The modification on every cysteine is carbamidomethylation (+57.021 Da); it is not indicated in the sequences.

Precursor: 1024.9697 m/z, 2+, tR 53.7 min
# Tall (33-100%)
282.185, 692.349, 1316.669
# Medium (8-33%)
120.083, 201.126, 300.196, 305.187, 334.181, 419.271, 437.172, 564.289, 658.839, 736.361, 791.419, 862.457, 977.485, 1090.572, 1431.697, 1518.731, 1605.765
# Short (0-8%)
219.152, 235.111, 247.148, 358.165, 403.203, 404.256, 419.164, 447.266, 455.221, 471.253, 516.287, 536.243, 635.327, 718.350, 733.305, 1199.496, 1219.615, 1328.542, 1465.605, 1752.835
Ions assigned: 1199.496 -> y9, 1328.542 -> y10, 1465.605 -> y11, 733.305 -> y11^2, 358.165 -> b3, 471.253 -> b4, 201.126 -> a2, 120.083 -> imm(F)
Candidate: VEELLHEMEQDNEMFR 0.90
Molecular formula: C86H133N23O31S2
Precursor mass error: +13.1 ppm
Matched intensity: 9%
Observed mass: 2047.925 Da
Order not shown by the fragments: V1-E3, M8-R16

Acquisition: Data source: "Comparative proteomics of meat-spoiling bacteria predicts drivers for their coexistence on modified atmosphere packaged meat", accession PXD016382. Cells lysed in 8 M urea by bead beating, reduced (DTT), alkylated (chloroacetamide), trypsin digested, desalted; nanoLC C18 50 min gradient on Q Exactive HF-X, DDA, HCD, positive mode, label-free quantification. Experimental condition: material: bacterial cells; medium: meat simulation medium; time: exponential growth phase. Digested with trypsin. Tandem mass spectra were obtained on Q Exactive HF-X by means of HCD fragmentation.